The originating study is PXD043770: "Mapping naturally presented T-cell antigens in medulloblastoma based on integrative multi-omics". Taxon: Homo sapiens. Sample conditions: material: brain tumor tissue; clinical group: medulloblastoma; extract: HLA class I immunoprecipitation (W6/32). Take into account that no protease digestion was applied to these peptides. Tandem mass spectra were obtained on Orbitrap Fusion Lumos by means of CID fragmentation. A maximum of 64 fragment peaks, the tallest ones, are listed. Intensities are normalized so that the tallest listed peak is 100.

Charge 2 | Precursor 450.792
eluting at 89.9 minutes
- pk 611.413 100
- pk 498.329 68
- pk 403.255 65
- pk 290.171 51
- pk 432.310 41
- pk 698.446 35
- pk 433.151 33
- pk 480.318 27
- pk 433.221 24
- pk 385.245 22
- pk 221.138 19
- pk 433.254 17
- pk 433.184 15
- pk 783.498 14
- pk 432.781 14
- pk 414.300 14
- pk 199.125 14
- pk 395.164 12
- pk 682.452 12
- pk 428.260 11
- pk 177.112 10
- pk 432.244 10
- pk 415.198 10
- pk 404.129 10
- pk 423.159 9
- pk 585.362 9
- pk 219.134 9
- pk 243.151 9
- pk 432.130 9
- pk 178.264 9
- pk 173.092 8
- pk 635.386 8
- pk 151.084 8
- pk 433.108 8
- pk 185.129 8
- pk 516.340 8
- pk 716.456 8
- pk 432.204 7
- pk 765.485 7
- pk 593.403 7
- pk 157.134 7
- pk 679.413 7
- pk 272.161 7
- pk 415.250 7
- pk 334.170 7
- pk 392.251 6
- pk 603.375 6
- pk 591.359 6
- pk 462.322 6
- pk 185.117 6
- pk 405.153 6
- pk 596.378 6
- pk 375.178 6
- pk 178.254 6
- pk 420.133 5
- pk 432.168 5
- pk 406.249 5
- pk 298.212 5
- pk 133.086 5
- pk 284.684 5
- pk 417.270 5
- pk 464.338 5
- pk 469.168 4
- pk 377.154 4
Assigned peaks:
219.134 → y2
290.171 → y3
403.255 → y4
516.340 → y5
603.375 → y6
716.456 → y7
185.129 → b2
298.212 → b3
385.245 → b4
498.329 → b5
611.413 → b6
682.452 → b7
783.498 → b8
272.161 → y3-H2O
585.362 → y6-H2O
698.446 → y7-H2O
480.318 → b5-H2O
593.403 → b6-H2O
765.485 → b8-H2O
157.134 → a2
173.092 → AT internal
First choice: ALLSIIATV (near certain)
PTMs: none
Intensity explained: 53%
Backbone bonds with an ion: 7 of 8
From protein: Endosomal/lysosomal proton channel TMEM175 (TMEM175, Q9BSA9)
Protein positions: 42-50
Species: Homo sapiens
Observed mass: 899.569 Da
Order not fixed by the main ion series: A1-L2